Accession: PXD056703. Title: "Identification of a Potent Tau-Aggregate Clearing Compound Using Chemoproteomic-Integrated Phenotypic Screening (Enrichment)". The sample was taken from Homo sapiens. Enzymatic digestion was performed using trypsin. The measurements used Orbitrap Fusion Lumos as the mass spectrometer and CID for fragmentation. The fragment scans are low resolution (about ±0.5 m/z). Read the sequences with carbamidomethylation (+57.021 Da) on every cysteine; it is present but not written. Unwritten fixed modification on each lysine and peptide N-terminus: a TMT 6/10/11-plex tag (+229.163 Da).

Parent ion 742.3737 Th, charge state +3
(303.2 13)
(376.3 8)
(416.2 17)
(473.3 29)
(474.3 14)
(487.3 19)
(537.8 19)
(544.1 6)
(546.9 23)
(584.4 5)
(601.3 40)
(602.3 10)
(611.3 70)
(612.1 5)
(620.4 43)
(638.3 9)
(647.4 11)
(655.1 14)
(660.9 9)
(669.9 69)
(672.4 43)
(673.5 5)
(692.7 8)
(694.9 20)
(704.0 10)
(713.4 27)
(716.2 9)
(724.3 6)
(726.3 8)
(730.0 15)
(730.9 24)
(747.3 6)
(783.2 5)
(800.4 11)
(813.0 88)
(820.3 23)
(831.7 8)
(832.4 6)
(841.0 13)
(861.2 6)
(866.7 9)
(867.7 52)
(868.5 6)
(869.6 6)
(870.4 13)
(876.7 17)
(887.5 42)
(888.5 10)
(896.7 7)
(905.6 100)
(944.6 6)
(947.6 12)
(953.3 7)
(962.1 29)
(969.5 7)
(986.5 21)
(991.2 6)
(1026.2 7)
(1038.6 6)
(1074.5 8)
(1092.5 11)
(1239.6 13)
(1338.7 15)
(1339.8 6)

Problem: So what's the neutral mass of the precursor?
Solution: 2224.099 Da, i.e. (m/z − 1.00728) × 3.

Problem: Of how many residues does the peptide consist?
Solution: 18 residues.

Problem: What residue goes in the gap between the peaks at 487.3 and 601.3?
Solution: Gap: 114.0 | Match: asparagine (N) | Residue mass: 114.0

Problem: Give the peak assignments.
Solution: y2 303.2, y3 416.2, y4 487.3, y5 601.3, y6 672.4, y7 800.4, y8 887.5, y9 986.5, b5 747.3, b8 1092.5, b8(2+) 546.9, b9 1239.6, b9(2+) 620.4, b10 1338.7, b10(2+) 669.9, b11(2+) 713.4, b13(2+) 813.0, b15(2+) 905.6, b16(2+) 962.1, b17(2+) 1026.2, y9-NH3 969.5, y13-H2O(2+) 730.9, b8-H2O 1074.5, b9-H2O(2+) 611.3, b10-H2O(2+) 660.9, b15-H2O(2+) 896.7, b14(2+) or y8-NH3 870.4, y5 isotope 602.3, y6 isotope 673.5, y8 isotope 888.5, b10 isotope 1339.8

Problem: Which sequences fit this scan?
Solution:
- GMESLEDTFVSQANALQR - firm

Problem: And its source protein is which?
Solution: Putative ATP-dependent RNA helicase DHX57 (DHX57, Q6P158), residues 944 to 961.

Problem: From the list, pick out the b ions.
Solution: b5, b8, b9, b10, b11, b13, b15, b16 and b17.

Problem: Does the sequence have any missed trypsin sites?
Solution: The peptide contains none.

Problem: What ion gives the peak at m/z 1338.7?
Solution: Ion b10 is the peak at m/z 1338.7: the first 10 residues (GMESLEDTFV), charge 1+.